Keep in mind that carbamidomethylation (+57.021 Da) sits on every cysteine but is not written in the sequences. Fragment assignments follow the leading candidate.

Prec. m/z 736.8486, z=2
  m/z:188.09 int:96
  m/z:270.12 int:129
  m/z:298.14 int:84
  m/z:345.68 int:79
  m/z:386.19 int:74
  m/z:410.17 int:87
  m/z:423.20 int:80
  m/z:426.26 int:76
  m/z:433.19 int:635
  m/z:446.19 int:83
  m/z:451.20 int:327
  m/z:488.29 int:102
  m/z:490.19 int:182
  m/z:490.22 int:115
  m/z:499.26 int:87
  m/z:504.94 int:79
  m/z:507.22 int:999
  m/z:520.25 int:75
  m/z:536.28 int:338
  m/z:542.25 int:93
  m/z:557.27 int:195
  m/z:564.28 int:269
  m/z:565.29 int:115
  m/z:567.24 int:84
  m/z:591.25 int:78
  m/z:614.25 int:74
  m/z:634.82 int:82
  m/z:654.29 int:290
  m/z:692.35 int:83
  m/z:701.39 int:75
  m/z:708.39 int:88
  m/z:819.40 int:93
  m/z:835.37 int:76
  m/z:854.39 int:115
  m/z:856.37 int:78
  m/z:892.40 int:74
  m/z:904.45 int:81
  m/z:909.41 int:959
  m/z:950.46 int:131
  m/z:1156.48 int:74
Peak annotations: {"410.17": "y4", "507.22": "y5", "654.29": "y6", "909.41": "y9", "451.20": "b3", "564.28": "b4", "819.40": "b7", "490.19": "y5-NH3", "433.19": "b3-H2O", "423.20": "a3", "536.28": "a4", "557.27": "int. PGTFPG"}
Rank 1: YTWIPGTFPGYGN (0.90)
Modifications: none
Formula: C72H93N15O19
Calculated monoisotopic mass: 1471.6772 Da
Intensity explained: 64%
From protein: Endo-1,4-beta-xylanase Z (xynZ, P10478)
Residues: 801-813
Protein's organism: Acetivibrio thermocellus
Measured neutral mass: 1471.683 Da
Termini: one end was not made by the enzyme
Order not shown by the fragments: Y1-W3, P5-T7, G10-N13

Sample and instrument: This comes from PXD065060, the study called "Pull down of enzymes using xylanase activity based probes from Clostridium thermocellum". Species: Acetivibrio thermocellus DSM 2360. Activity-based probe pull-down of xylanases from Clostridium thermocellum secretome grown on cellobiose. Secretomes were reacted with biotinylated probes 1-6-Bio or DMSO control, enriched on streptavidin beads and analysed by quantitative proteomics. The sample: strain: DSM 2360; material: secretome; medium: MTC medium with cellobiose. The peptides come from proteins digested with trypsin. Which instrument? timsTOF HT.